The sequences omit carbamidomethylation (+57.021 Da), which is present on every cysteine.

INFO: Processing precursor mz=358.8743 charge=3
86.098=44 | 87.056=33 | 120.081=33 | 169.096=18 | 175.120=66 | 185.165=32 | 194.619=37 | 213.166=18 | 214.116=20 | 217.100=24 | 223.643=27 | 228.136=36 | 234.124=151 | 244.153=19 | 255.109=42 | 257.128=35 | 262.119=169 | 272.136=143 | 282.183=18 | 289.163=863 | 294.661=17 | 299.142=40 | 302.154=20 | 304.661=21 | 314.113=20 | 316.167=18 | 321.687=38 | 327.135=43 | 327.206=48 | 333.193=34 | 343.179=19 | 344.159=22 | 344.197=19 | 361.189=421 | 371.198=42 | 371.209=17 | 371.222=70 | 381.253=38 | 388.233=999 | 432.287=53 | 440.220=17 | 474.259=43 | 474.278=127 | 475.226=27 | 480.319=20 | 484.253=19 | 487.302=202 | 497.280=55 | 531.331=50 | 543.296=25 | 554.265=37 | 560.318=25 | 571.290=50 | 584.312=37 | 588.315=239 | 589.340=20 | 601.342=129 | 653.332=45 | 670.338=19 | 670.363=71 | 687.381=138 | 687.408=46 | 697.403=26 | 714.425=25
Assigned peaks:
- 175.120: y1
- 289.163: y2
- 388.233: y3
- 194.619: y3^2
- 487.302: y4
- 244.153: y4^2
- 601.342: y5
- 714.425: y6
- 262.119: b2
- 361.189: b3
- 474.278: b4
- 588.315: b5
- 687.381: b6
- 272.136: y2-NH3
- 371.209: y3-NH3
- 584.312: y5-NH3
- 697.403: y6-NH3
- 343.179: b3-H2O
- 344.159: b3-NH3
- 571.290: b5-NH3
- 670.363: b6-NH3
- 87.056: a1
- 234.124: a2
- 333.193: a3
- 560.318: a5
- 228.136: int IN
- 86.098: imm. L/I
- 120.081: imm. F
Candidate sequences:
- NFVINVVNR: very high
Molecular formula: C48H79N15O13
Calculated monoisotopic mass: 1073.5982 Da
Precursor error: +2.7 ppm
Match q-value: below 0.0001
Species: Homo sapiens
Neutral mass: 1073.601 Da
Stretches of unproven order: N1-F2

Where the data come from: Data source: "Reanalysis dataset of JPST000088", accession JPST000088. Sample: Homo sapiens. Peptides were produced with trypsin as the protease. Mass spectrometer: TripleTOF 5600.